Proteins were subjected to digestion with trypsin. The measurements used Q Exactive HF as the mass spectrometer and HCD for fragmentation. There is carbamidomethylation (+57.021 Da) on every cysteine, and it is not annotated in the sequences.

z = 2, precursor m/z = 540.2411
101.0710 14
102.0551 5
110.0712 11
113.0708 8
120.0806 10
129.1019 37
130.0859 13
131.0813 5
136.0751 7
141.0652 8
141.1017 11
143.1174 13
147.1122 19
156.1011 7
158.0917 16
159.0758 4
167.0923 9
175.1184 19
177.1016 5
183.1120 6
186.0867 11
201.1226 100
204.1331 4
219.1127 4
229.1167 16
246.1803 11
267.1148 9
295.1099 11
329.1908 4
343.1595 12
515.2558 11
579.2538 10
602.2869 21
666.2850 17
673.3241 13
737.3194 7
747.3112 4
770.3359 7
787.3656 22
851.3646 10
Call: DINASGEM[Oxidation]AR, probability 0.99
Modified residues: oxidation on M8
Formula: C41H70N14O18S
Precursor error: -3.4 ppm
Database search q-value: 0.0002
Neutral mass: 1078.468 Da
Residues the ladder does not order: D1-I2, G6-A9
Peak labels: 201.1226 is a2, 787.3656 is y8-CH4SO, 602.2869 is y6-CH4SO, 175.1184 is y1, 666.2850 is y6, 229.1167 is b2, 158.0917 is y1-NH3, 673.3241 is y7-CH4SO, 343.1595 is b3, 515.2558 is y5-CH4SO, 851.3646 is y8, 579.2538 is y5, 737.3194 is y7, 102.0551 is imm(E), 329.1908 is y3-CH4SO